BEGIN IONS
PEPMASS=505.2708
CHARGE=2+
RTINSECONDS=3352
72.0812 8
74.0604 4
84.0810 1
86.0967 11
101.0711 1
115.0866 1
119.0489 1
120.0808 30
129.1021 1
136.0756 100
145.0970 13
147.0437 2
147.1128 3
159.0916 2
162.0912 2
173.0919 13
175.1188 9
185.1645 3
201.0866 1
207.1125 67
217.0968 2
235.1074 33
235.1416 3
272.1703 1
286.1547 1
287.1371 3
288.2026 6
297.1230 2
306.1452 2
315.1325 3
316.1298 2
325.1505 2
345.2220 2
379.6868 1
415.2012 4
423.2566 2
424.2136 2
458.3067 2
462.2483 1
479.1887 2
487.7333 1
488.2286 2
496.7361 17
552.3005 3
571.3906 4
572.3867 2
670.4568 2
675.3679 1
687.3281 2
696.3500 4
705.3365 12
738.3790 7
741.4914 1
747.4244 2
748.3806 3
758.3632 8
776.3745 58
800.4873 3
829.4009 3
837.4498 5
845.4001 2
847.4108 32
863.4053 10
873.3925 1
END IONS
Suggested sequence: TAVWEYLK
Confidence in the match: very high
PTMs: none
Chemical formula: C49H72N10O13
Theoretical neutral mass: 1008.5280 Da
Matched intensity: 33%
Source protein: Slr1619 protein (slr1619, P72897)
Organism: Synechocystis sp.
Measured neutral mass: 1008.527 Da
Order taken from the database: T1-A2, Y6-L7
What each peak is: 136.0756 is Imm-Y, 145.0970 is a2, 173.0919 is b2, 86.0967 is Imm-L/I, 72.0812 is Imm-V, 738.3790 is y5, 837.4498 is y6, 74.0604 is a1, 552.3005 is y4, 147.1128 is y1, 423.2566 is y3, 159.0916 is Imm-W, 479.1887 is int. WEY, 129.1021 is y1-H2O, 84.0810 is Imm-K-NH3

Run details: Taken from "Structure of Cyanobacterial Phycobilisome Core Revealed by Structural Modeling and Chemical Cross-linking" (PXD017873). Sample: Synechocystis sp. PCC 6803 substr. GT-S. Cleaved with trypsin. The instrument was Q Exactive HF.